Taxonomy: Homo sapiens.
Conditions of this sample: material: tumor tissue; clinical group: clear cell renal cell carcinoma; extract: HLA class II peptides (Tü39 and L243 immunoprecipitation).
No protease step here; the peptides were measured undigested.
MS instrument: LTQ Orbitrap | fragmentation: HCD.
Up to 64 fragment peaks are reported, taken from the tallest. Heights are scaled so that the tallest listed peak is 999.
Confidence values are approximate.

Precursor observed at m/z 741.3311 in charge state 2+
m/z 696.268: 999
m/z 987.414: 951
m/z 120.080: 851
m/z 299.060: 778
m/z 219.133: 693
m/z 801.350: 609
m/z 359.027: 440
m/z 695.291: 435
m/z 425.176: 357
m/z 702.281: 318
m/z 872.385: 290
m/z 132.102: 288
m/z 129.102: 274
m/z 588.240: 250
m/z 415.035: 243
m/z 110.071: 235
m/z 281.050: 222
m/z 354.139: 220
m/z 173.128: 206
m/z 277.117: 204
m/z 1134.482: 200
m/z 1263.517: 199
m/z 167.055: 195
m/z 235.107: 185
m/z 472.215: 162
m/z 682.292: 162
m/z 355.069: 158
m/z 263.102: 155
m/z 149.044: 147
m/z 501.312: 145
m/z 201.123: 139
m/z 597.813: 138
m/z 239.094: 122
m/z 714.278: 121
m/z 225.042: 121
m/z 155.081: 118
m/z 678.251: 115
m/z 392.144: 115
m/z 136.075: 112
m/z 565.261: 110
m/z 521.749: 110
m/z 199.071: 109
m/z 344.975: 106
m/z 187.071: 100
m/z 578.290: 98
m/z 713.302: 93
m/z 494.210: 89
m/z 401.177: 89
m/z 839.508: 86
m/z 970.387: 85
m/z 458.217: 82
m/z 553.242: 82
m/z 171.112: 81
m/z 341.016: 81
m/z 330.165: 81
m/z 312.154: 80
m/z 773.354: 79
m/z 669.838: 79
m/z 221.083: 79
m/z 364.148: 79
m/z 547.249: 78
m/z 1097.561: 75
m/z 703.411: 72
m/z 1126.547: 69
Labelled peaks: 987.414: b(9); 120.080: imm. F; 219.133: y(2); 801.350: b(7); 425.176: b(4); 702.281: b(6); 872.385: b(8); 132.102: y(1); 588.240: b(5); 110.071: imm. H; 354.139: b(3); 277.117: internal FE; 1134.482: b(10); 1263.517: b(11); 235.107: internal AY; 263.102: internal DF; 201.123: y(2)-18; 392.144: internal DFE; 136.075: imm. Y; 199.071: b(2)-18; 187.071: internal AD; 494.210: b(9)^2; 401.177: b(7)^2; 970.387: b(9)-17; 171.112: internal VA; 330.165: y(3)-18; 773.354: a(7); 364.148: internal FES
Proposed peptide: DTHAYNVADFESL
Confidence: 0.99
Modifications: none | Formula: C65H92N16O24 | Precursor error: +0.4 ppm | Intensity explained: 52% | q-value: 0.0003 | Source protein: Collagen alpha-1(XII) chain (COL12A1, Q99715) | Precursor neutral mass: 1480.648 Da | Residues whose order the peaks leave open: D1-H3